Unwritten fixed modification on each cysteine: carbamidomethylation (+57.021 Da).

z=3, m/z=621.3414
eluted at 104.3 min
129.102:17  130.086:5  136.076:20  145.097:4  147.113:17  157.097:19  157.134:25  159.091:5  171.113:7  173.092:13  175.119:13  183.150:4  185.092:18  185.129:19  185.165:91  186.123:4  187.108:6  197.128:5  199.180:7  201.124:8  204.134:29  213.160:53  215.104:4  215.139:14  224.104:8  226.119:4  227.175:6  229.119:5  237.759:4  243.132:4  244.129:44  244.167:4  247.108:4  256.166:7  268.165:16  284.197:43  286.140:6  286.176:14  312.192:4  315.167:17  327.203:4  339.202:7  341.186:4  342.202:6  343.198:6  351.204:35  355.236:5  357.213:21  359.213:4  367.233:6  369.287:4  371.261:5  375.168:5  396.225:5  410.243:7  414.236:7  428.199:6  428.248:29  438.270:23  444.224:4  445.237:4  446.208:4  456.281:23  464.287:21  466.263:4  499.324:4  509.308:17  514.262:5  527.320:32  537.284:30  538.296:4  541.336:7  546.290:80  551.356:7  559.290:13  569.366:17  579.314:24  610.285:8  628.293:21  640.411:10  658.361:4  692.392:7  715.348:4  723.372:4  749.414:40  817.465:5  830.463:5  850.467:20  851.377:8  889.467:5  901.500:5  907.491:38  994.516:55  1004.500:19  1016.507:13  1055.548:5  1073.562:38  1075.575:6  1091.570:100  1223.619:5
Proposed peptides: {"IVAITAAMPSGTGLDIFGK": 0.99}
Modifications: none
Formula: C84H140N20O25S
Theoretical neutral mass: 1861.0019 Da
Error: +0.2 ppm
Explained intensity: 69%
Annotated peaks:
147.113 y1
204.134 y2
351.204 y3
464.287 y4
579.314 y5
692.392 y6
749.414 y7
850.467 y8
907.491 y9
994.516 y10
1091.570 y11
546.290 y11(2+)
213.160 b2
284.197 b3
569.366 b6
640.411 b7
129.102 y1-18
130.086 y1-17
186.123 y2-18
187.108 y2-17
889.467 y9-18
445.237 y9-18(2+)
1073.562 y11-18
537.284 y11-18(2+)
551.356 b6-18
185.165 a2
145.097 TA-28 internal
157.097 PS-28 internal
157.134 AI-28 internal
171.113 VA internal
173.092 TA internal
185.092 PS internal
185.129 AI internal
197.128 IT-18 internal
201.124 LD-28 internal
215.139 IT internal
226.119 TAA-18 internal
229.119 LD internal
244.129 TAA internal
268.165 AIT-18 internal
286.140 GLD internal
286.176 AIT internal
342.202 LDI internal
357.213 AITA internal
375.168 TAAM internal

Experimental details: This one is from Methylocystis hydrogenophila. The sample: strain: SC2; material: cells. For digestion, trypsin was used. The instrument was Q Exactive.